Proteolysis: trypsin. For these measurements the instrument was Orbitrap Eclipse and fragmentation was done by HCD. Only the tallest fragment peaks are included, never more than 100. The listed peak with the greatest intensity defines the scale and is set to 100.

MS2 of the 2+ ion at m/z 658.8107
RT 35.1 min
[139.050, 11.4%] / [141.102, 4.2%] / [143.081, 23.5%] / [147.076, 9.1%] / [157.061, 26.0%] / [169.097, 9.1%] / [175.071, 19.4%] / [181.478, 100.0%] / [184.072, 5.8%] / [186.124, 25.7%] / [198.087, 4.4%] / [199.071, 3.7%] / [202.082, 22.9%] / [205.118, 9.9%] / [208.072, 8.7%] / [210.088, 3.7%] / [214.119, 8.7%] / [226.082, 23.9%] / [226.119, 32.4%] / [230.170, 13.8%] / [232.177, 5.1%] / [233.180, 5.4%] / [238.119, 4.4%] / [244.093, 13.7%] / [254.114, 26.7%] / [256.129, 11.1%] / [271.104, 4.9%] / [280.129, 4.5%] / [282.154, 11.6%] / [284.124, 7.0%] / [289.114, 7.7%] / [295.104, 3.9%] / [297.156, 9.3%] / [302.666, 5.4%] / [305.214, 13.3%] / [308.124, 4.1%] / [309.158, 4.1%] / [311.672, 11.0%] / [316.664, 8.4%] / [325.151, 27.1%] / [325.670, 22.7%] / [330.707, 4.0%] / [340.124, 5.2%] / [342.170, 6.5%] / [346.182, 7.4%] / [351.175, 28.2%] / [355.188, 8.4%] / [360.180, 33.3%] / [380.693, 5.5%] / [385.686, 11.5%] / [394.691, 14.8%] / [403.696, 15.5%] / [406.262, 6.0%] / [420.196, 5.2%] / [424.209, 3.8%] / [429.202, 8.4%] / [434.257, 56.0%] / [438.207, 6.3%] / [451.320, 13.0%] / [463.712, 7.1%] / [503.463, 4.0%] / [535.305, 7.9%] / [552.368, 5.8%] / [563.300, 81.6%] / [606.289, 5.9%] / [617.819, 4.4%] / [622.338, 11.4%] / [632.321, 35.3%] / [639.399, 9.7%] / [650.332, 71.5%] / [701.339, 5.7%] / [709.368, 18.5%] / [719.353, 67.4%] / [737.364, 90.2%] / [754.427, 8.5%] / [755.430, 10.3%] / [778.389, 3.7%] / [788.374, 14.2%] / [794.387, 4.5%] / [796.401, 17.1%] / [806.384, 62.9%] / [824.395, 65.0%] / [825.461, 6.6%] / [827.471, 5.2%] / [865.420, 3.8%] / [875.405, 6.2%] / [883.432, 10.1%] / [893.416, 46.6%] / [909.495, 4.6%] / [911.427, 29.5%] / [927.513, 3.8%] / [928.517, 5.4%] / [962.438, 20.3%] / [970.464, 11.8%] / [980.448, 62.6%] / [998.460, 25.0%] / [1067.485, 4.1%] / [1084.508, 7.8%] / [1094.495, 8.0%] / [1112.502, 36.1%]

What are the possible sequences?
[+304.2071]-EESSSSSNVS, probability 0.99

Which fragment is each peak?
ion	m/z
y2+	205.118
b1+	434.257
b2+	563.300
b3+	650.332
b4+	737.364
b5+	824.395
b6+	911.427
b7+	998.460
b8+	1112.502
b3-H2O+	632.321
b4-H2O+	719.353
b5-H2O+	806.384
b6-H2O+	893.416
b7-H2O+	980.448
b8-H2O+	1094.495
a1+	406.262
a2+	535.305
a3+	622.338
a4+	709.368
a5+	796.401
a6+	883.432
a7+	970.464
a8+	1084.508
SS-CO internal	147.076
SS-H2O internal	157.061
SS internal	175.071
SN-H2O internal	184.072
NV-CO internal	186.124
SN internal	202.082
NV internal	214.119
SSN-H2O internal	271.104
SSN internal	289.114
tag ion	305.214

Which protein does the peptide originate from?
Transcription elongation factor A protein 1 (Tcea1, P10711, Mus musculus), residues 105 to 114.

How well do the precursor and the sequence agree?
The calculated m/z is 658.8105, so the error is +0.3 ppm.

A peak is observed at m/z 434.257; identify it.
The m/z 434.257 peak is b1+, meaning the first residue (E), charge 1+.

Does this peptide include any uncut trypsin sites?
Zero missed sites.